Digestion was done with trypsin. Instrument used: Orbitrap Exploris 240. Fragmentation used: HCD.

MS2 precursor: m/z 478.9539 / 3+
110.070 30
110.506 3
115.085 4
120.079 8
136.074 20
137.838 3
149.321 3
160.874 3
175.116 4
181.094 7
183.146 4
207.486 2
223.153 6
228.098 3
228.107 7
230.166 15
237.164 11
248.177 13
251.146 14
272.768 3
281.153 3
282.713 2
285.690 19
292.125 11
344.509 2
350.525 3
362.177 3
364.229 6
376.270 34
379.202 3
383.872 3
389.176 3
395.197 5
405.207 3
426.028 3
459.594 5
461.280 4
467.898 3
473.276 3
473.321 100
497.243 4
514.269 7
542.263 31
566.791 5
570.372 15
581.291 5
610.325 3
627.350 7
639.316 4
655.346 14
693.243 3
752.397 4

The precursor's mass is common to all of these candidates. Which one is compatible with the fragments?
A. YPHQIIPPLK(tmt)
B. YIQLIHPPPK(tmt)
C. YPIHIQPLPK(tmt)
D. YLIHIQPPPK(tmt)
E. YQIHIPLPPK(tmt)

E

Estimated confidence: firm
Matched peaks:
mz,ion
376.270,y1
473.321,y2
237.164,y2 2+
570.372,y3
285.690,y3 2+
292.125,b2
405.207,b3
542.263,b4
655.346,b5
752.397,b6
514.269,a4
627.350,a5
473.276,parent-NH3 3+
223.153,int. IH-CO
251.146,int. IH
364.229,int. IHI
379.202,int. QIH
461.280,int. IHIP
110.070,imm. H
136.074,imm. Y
230.166,cleaved tag